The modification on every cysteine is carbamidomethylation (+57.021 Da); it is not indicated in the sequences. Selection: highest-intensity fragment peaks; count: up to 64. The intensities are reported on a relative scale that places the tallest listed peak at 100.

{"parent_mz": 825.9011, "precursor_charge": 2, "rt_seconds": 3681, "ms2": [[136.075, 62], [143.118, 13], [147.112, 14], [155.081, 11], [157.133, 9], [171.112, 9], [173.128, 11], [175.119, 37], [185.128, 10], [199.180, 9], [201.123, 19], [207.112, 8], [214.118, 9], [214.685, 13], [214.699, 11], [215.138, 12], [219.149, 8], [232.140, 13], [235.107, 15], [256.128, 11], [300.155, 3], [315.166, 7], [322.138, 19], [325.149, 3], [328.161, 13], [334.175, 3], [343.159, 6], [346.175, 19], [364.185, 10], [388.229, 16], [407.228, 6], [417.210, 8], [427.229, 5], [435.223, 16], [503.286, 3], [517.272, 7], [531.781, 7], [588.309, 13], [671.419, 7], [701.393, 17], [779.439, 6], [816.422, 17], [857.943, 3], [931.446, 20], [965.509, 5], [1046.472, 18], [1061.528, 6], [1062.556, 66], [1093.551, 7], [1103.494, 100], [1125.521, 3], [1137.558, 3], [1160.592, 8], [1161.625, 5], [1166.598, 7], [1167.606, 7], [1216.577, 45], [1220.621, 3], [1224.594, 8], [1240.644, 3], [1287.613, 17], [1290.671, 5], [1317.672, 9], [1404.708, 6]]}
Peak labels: 136.075 is Imm-Y; 143.118 is int LG-CO; 157.133 is int AL-CO; 171.112 is int LG; 173.128 is a2; 175.119 is y1; 185.128 is int AL; 201.123 is b2; 207.112 is int YA-CO; 214.118 is int GVG; 232.140 is y2; 235.107 is int YA; 300.155 is int DLA; 322.138 is int SYA; 343.159 is int EGVG; 346.175 is b3-H2O; 364.185 is b3; 388.229 is y4; 407.228 is a4; 417.210 is b4-H2O; 435.223 is b4; 517.272 is y5; 588.309 is y6; 701.393 is y7; 816.422 is y8; 931.446 is y9; 1046.472 is y10; 1103.494 is y11; 1216.577 is y12; 1287.613 is y13
Peptide candidates:
- LSYALGDDDLAEGVGR | 0.99
Monoisotopic mass: 1649.7897 Da; Order taken from the database: L1-S2, G13-V14

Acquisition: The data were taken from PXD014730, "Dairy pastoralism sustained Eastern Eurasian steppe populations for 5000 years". The sample: organism: Homo sapiens (ancient); material: dental calculus; extract: demineralized, SP3 protein extraction. The protease used was trypsin. Instrument: Q Exactive.